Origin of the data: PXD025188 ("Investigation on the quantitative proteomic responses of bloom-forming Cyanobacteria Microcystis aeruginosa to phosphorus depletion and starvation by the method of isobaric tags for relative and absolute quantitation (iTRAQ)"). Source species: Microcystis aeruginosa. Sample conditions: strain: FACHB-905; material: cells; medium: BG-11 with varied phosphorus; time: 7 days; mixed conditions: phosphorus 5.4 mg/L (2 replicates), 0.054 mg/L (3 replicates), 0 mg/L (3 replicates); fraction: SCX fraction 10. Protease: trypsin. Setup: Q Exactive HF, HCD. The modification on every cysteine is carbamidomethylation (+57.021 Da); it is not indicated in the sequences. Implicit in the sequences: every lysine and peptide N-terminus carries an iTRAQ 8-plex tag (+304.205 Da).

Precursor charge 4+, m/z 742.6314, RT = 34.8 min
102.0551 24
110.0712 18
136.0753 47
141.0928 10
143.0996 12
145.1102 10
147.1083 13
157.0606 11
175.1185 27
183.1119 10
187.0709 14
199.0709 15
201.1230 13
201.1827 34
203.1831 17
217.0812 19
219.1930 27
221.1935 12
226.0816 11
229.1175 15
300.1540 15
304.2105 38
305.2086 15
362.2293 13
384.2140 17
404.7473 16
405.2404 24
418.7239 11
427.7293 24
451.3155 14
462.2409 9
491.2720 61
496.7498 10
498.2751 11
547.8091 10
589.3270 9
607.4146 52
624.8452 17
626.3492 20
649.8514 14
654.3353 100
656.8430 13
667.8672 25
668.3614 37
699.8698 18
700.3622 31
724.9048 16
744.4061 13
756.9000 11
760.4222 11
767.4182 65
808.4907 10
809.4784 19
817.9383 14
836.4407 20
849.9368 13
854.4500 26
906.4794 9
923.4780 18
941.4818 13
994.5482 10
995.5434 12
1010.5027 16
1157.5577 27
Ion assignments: 175.1185 -> y1 +R, 607.4146 -> y2 +K, 304.2105 -> y2++, 809.4784 -> y4 +SN[+0.9840], 405.2404 -> y4++, 995.5434 -> y6 +AD, 498.2751 -> y6++, 547.8091 -> y7++ +V, 656.8430 -> y9++ +AM[+15.9949], 700.3622 -> y10++ +S, 756.9000 -> y11++ +L, 849.9368 -> y13++ +DA, 906.4794 -> y14++ +L, 362.2293 -> b1 +G, 491.2720 -> b2 +E, 654.3353 -> b3 +Y, 767.4182 -> b4 +L, 854.4500 -> b5 +S, 941.4818 -> b6 +S, 624.8452 -> y9-CH4SO++, 668.3614 -> y10-CH4SO++, 724.9048 -> y11-CH4SO++, 817.9383 -> y13-CH4SO++, 836.4407 -> b5-H2O, 923.4780 -> b6-H2O, 1010.5027 -> b7-H2O, 626.3492 -> a3, 183.1119 -> internal LS-H2O, 187.0709 -> internal DA, 201.1230 -> internal LS, 229.1175 -> internal LD, 300.1540 -> internal LDA, 102.0551 -> immonium E, 136.0753 -> immonium Y, 305.2086 -> intact tag
Proposed peptide: GEYLSSSQLDALSAM[+15.9949]VADSN[+0.9840]KR
Match confidence: 99%
Molecular formula: C111[13C]14H207N33[15N]2O45S
Calculated mass: 2966.5116 Da
Cleavages seen: 16 of 21
Protein: Phycocyanin beta subunit (cpcB1, B0JHB5)
Residues: 16-37
Residues the ladder does not order: S7-Q8, D10-A11, A14-M15, A17-D18, S19-N20